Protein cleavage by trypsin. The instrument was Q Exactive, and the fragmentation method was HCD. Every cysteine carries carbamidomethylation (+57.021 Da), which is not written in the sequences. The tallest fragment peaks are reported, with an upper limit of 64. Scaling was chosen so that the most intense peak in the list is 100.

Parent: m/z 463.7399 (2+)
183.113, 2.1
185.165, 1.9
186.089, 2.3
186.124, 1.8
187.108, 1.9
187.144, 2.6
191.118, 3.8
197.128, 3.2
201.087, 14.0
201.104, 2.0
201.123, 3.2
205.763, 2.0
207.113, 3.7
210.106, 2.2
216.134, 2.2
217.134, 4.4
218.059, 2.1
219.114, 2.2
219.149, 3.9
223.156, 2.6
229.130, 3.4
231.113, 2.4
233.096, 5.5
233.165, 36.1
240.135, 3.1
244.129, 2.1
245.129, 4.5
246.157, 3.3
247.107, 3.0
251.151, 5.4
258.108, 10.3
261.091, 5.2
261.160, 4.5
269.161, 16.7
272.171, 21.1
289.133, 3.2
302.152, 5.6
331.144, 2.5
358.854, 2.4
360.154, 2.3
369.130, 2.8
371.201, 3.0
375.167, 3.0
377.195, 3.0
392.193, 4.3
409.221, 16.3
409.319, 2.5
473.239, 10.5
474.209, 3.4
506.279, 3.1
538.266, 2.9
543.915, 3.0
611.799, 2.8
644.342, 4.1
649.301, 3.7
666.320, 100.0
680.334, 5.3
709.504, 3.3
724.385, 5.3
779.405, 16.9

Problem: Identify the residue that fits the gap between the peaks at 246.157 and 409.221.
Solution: The spacing comes out at 163.064. That corresponds to tyrosine (Y), residue mass 163.063.

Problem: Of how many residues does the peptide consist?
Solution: Its length is 8 residues.

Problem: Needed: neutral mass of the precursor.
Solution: In daltons, 925.465, from (m/z − 1.00728) × 2.

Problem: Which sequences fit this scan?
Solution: FLGAEYAR (prob. 99%)

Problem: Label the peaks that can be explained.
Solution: [(201.087, "internal AE"), (229.130, "y2-NH3"), (233.165, "a2"), (246.157, "y2"), (258.108, "internal GAE"), (261.160, "b2"), (392.193, "y3-NH3"), (409.221, "y3"), (538.266, "y4"), (649.301, "y6-NH3"), (666.320, "y6"), (779.405, "y7")]